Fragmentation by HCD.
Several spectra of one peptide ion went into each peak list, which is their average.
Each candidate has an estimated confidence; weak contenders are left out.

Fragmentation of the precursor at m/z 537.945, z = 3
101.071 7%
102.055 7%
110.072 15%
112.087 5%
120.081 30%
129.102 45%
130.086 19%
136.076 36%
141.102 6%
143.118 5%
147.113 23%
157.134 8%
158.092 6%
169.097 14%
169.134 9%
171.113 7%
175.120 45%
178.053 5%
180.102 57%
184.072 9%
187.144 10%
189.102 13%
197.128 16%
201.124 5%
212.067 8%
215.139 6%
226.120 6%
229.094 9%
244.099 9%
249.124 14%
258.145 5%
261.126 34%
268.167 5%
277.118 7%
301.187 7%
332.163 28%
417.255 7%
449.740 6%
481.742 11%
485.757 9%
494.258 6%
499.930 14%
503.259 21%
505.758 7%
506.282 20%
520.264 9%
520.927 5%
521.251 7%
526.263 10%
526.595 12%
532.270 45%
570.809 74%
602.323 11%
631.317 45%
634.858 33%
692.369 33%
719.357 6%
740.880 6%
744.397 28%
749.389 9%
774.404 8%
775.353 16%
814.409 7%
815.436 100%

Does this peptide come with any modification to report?
No modifications to list.

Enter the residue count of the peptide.
The peptide has 14 residues.

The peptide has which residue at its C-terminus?
Arginine (R).

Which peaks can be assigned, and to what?
175.120 y1 +R | 602.323 y5 | 814.409 y7 +PD | 485.757 y8^2+ +R | 570.809 y10^2+ +GI | 634.858 y11^2+ +K | 692.369 y12^2+ +D | 749.389 y13^2+ +N | 499.930 y13^3+ | 229.094 b2 +NN | 505.758 b9^2+ | 719.357 b13^2+ | 158.092 y1-17 | 740.880 y13-17^2+ | 212.067 b2-17 | 532.270 p-17^3+ | 101.071 Q immonium | 112.087 R-17 immonium

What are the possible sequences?
NNDKGIRPDQALDR, confident